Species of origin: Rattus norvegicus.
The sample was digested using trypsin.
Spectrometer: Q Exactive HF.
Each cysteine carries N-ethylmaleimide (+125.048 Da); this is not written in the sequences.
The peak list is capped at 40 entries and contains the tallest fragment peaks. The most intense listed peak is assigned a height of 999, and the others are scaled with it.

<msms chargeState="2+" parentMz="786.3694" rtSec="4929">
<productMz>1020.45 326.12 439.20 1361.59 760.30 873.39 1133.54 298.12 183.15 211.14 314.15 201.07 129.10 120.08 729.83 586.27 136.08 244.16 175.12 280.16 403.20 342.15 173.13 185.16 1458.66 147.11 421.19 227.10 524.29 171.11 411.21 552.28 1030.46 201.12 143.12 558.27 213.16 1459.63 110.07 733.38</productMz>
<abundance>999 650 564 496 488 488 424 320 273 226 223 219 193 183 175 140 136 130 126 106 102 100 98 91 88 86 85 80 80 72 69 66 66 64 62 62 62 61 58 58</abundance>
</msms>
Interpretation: LPCIFICENNR
Probability: 99%
PTMs: only the fixed ones
Calculated mass: 1570.7272 Da
Precursor error: -1.9 ppm
Cleavages seen: 8 of 10
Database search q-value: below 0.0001
Order taken from the database: C7-E8
Assigned peaks: 175.12: y1, 403.20: y3, 760.30: y5, 873.39: y6, 1020.45: y7, 1133.54: y8, 1361.59: y9, 1458.66: y10, 729.83: y10(2+), 211.14: b2, 439.20: b3, 552.28: b4, 421.19: b3-H2O, 183.15: a2, 411.21: a3, 524.29: a4, 298.12: internal PC-CO, 314.15: internal CI-CO, 326.12: internal PC, 342.15: internal CI, 586.27: internal PCIF, 120.08: Imm-F